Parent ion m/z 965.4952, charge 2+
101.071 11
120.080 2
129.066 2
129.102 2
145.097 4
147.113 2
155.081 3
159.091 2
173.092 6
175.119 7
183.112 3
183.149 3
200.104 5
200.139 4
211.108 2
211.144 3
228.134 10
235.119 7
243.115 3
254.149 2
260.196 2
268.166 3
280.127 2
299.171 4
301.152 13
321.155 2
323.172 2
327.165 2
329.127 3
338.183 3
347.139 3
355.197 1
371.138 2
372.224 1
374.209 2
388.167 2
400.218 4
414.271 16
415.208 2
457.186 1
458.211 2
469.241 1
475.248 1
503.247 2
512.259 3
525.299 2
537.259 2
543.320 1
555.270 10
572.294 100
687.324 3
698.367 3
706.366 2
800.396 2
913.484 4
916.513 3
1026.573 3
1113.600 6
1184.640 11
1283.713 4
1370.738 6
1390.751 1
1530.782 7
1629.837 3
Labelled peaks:
y1	175.12
y2	338.18
y3	475.25
y4	572.29
y5	687.32
y6	800.40
y7	913.48
y8	1026.57
y9	1113.60
y10	1184.64
y11	1283.71
y12	1370.74
y13	1530.78
y14	1629.84
b2	173.09
b3	301.15
b4	400.22
y2-NH3	321.16
y3-NH3	458.21
y4-NH3	555.27
b2-H2O	155.08
a2	145.10
a4	372.22
int(AQ)	200.10
int(QV-CO)	200.14
int(QV)	228.13
int(PH)	235.12
int(AQV)	299.17
int(VC[Carbamidomethyl]S-H2O)	329.13
int(VC[Carbamidomethyl]S)	347.14
int(QVC[Carbamidomethyl])	388.17
imm Q	101.07
Ranked matches: {"TAQVC[Carbamidomethyl]SVASLLLDPHYR": "99%"}
Mods: carbamidomethylation on C5; Elemental formula: C84H136N24O26S; Matched intensity: 76%; Cleavages seen: 15 of 16; Stretches of unproven order: T1-A2

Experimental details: Ion dissociation was performed by HCD. Material: synthetic peptides.